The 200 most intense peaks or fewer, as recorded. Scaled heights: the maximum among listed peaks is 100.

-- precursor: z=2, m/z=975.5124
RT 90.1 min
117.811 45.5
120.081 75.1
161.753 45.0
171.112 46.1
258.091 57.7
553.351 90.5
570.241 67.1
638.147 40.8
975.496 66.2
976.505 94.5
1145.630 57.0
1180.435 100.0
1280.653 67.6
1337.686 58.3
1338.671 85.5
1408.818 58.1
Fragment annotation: y5 553.35 | y11 1280.65 | y12 1337.69 | b2 171.11 | immonium F 120.08
Possible identities:
- GITLDLGFSC[Carbamidomethyl]FSVPLPAR, probability 0.60
- something unlisted, probability 0.40

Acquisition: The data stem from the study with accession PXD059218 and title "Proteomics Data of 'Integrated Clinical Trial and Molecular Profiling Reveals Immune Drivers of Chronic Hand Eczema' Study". Sample from Homo sapiens. Sample conditions: material: skin. For digestion, trypsin was used. Instrument: Orbitrap Exploris 480, HCD.